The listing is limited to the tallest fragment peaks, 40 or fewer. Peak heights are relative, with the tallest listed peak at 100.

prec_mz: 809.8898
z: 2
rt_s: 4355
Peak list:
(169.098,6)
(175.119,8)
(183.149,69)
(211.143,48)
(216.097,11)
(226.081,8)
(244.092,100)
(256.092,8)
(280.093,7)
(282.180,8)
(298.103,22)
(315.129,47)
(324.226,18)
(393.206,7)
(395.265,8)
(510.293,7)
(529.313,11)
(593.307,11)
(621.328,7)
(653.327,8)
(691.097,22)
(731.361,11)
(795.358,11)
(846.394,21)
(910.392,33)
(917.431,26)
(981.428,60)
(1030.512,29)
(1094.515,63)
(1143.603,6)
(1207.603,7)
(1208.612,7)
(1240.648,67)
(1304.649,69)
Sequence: NEAPILADSDM[Oxidation]SAIR, 0.99
Modifications: oxidation on M11
Elemental formula: C66H111N19O26S
Mass error: -1.1 ppm
From protein: Pyruvate kinase (CHLRE_02g147900v5, A0A2K3E3L1)
Taxon: Chlamydomonas reinhardtii
Neutral mass: 1617.765 Da
Interpreted peaks: 244.092 [b2]; 183.149 [internal PI-CO]; 1304.649 [y12]; 1240.648 [y12-CH4SO]; 1094.515 [y10]; 981.428 [y9]; 211.143 [internal PI]; 315.129 [b3]; 910.392 [y8]; 1030.512 [y10-CH4SO]; 917.431 [y9-CH4SO]; 298.103 [b3-NH3]; 846.394 [y8-CH4SO]; 324.226 [internal PIL]; 216.097 [a2]; 593.307 [y5]; 795.358 [y7]; 226.081 [b2-H2O]; 395.265 [internal APIL]; 282.180 [internal API]; 175.119 [y1]; 1208.612 [y11 isotope]; 1207.603 [y11]; 510.293 [internal PILAD]; 621.328 [b6-NH3]; 1143.603 [y11-CH4SO]; 169.098 [internal AP]

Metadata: The sample derives from Chlamydomonas reinhardtii. Experimental condition: material: soluble secretome of mating gametes; extract: SDS-PAGE gel slice, tryptic digest. The proteins were cleaved with trypsin. Instrument | Orbitrap Fusion.